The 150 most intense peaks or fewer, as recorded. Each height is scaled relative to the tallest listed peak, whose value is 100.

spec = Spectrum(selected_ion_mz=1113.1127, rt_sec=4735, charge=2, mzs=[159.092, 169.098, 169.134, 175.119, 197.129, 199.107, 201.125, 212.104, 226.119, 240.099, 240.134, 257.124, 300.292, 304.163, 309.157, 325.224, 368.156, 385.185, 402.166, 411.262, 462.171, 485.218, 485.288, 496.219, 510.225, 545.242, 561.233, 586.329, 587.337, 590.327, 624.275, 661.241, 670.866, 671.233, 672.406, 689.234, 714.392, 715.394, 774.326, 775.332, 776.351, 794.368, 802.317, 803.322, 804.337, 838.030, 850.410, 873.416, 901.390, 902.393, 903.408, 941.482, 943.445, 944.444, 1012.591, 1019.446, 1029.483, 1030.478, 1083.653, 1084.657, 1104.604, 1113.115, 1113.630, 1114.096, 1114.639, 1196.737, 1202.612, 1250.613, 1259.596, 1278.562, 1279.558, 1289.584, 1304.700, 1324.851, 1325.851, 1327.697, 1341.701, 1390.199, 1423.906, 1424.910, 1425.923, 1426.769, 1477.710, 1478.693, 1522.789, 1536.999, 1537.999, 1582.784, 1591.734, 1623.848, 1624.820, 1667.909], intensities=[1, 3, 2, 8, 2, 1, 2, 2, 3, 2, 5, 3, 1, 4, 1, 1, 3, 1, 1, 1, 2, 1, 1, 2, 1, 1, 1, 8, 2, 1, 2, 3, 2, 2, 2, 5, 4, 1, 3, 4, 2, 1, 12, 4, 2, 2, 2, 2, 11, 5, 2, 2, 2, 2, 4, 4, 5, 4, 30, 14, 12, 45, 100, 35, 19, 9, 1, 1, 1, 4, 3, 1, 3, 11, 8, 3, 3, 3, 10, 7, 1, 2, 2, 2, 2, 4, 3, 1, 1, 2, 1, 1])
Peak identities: 175.119 y1; 201.125 int(IS); 485.288 y5-H2O; 590.327 y6; 661.241 a6; 671.233 b6-H2O; 689.234 b6; 774.326 a7; 802.317 b7; 803.322 b7 isotope; 901.390 b8; 902.393 b8 isotope; 1029.483 b9; 1030.478 b9 isotope; 1083.653 y11; 1084.657 y11 isotope; 1104.604 p-NH3^2+; 1113.115 p^2+; 1196.737 y12; 1324.851 y13; 1325.851 y13 isotope; 1423.906 y14; 1424.910 y14 isotope; 1425.923 y14 2nd isotope; 1522.789 b14; 1536.999 y15; 1537.999 y15 isotope
Leading candidate: SDMMSHLVKIPGIIISASAVR
Probability: 90%
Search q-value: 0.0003
Organism: Mus musculus
Precursor neutral mass: 2224.211 Da
Order taken from the database: S1-H6, P11-I14, S16-V20

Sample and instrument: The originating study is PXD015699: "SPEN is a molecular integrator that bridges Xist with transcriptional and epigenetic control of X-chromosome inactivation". Source organism: Mus musculus. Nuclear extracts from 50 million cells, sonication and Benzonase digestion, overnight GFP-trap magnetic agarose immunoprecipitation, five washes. Digested with trypsin. Spectra were acquired by HCD fragmentation; the instrument was Q Exactive HF-X.